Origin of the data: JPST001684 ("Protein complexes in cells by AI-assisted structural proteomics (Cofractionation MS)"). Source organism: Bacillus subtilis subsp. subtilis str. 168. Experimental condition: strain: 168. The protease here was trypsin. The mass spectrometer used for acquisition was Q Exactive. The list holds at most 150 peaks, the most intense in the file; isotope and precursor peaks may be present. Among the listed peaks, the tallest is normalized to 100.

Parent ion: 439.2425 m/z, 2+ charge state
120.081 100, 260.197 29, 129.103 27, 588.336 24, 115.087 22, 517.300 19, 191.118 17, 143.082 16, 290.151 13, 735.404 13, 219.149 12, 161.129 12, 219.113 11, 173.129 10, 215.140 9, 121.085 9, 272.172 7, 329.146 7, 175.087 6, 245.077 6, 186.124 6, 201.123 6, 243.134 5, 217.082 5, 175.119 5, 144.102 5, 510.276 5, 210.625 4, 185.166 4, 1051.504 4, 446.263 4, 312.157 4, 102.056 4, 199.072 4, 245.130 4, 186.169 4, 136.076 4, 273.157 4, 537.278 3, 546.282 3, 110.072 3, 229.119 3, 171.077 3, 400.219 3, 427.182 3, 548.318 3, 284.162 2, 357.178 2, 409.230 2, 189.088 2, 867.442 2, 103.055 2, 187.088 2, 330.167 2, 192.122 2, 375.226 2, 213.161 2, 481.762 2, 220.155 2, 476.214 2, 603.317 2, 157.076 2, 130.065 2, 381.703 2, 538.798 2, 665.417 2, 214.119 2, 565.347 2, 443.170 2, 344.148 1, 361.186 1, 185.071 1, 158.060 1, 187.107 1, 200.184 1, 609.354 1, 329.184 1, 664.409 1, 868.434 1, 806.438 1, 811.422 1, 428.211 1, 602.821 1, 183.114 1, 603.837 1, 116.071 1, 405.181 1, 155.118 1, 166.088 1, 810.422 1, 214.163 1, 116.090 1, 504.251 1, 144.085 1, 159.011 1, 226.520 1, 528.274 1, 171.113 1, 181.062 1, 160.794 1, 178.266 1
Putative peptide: no peptide assigned
Measured neutral mass: 876.470 Da